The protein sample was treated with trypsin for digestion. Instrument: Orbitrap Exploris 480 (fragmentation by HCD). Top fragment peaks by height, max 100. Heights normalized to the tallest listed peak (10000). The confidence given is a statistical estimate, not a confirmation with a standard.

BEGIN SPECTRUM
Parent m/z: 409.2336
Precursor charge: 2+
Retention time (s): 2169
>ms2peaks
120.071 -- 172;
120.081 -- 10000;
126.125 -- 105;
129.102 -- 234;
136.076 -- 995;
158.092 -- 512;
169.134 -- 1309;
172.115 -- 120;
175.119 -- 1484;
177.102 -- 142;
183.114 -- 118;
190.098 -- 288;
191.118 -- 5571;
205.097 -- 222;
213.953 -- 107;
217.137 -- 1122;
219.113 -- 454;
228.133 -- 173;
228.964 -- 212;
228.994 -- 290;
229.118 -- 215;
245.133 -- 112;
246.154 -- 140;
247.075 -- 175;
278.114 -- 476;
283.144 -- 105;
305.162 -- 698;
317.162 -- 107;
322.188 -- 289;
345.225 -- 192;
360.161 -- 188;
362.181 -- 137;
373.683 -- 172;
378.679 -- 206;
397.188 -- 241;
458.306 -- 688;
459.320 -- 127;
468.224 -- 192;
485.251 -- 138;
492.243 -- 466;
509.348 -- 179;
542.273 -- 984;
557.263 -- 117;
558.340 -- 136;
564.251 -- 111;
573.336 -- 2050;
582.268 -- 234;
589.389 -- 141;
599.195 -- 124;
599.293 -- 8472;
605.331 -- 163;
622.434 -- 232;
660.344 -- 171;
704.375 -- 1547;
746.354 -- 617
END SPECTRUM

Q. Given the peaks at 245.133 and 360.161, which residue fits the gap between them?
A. Gap of 115.028 observed, consistent with residue mass 115.027 for aspartate (D).

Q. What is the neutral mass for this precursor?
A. The value is 816.453 Da, the product of (m/z − 1.00728) and 2.

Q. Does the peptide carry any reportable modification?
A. No modification to report.

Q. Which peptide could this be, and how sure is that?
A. LMDLVAR
Certainty: 99%

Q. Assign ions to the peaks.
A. 573.336 is y5, 704.375 is y6, 175.119 is y1, 217.137 is a2, 458.306 is y4, 158.092 is y1-NH3, 345.225 is y3, 360.161 is b3, 246.154 is y2, 245.133 is b2

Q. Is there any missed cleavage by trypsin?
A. Count: 0.

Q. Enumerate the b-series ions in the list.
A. b2 and b3.